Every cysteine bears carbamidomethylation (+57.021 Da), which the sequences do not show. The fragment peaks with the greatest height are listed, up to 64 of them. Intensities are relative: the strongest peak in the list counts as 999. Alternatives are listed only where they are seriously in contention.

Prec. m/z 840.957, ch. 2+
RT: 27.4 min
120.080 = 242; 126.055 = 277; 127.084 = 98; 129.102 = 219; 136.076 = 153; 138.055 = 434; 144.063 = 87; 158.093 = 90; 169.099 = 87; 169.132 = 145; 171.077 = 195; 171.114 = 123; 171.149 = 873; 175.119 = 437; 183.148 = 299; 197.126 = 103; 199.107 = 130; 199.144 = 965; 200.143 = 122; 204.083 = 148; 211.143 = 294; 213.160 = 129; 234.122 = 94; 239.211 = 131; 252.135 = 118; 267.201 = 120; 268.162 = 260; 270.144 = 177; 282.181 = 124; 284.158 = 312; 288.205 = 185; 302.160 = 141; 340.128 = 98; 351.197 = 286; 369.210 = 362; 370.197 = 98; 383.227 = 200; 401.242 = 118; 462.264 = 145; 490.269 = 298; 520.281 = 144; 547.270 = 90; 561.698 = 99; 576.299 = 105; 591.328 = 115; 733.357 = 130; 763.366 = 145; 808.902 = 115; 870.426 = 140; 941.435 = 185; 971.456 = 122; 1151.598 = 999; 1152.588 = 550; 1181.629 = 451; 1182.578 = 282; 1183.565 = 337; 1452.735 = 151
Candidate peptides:
1) VVSTLPITHQDW[Oxidation]LR, 90%
Modifications: oxidation on W12 | Formula: C76H121N21O22 | Measured neutral mass: 1679.899 Da | Residues the ladder does not order: S3-L5, P6-I7, Q10-D11
Assigned peaks:
120.080 = 242 <?>; 126.055 = 277 <?>; 127.084 = 98 <?>; 129.102 = 219 <?>; 136.076 = 153 <?>; 138.055 = 434 <?>; 144.063 = 87 <?>; 158.093 = 90 <y1-NH3>; 169.099 = 87 <?>; 169.132 = 145 <?>; 171.077 = 195 <?>; 171.114 = 123 <?>; 171.149 = 873 <a2>; 175.119 = 437 <y1>; 183.148 = 299 <?>; 197.126 = 103 <?>; 199.107 = 130 <?>; 199.144 = 965 <b2>; 200.143 = 122 <?>; 204.083 = 148 <?>; 211.143 = 294 <?>; 213.160 = 129 <?>; 234.122 = 94 <?>; 239.211 = 131 <?>; 252.135 = 118 <?>; 267.201 = 120 <?>; 268.162 = 260 <b3-H2O>; 270.144 = 177 <?>; 282.181 = 124 <?>; 284.158 = 312 <?>; 288.205 = 185 <y2>; 302.160 = 141 <?>; 340.128 = 98 <?>; 351.197 = 286 <?>; 369.210 = 362 <b4-H2O>; 370.197 = 98 <?>; 383.227 = 200 <?>; 401.242 = 118 <int. VSTL>; 462.264 = 145 <?>; 490.269 = 298 <y3>; 520.281 = 144 <?>; 547.270 = 90 <?>; 561.698 = 99 <?>; 576.299 = 105 <?>; 591.328 = 115 <?>; 733.357 = 130 <y5>; 763.366 = 145 <?>; 808.902 = 115 <?>; 870.426 = 140 <y6>; 941.435 = 185 <?>; 971.456 = 122 <y7>; 1151.598 = 999 <?>; 1152.588 = 550 <?>; 1181.629 = 451 <y9>; 1182.578 = 282 <?>; 1183.565 = 337 <?>; 1452.735 = 151 <?>

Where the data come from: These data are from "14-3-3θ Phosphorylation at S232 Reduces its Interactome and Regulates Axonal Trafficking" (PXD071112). The sample under study is from Mus musculus. Conditions of this sample: material: cerebral cortex; genotype: 14-3-3θ S232A knock-in; sex: female; time: 3 months of age; extract: anti-14-3-3θ immunoprecipitation. Digestion enzyme: trypsin. MS/MS on LTQ Orbitrap Velos, fragmentation by HCD.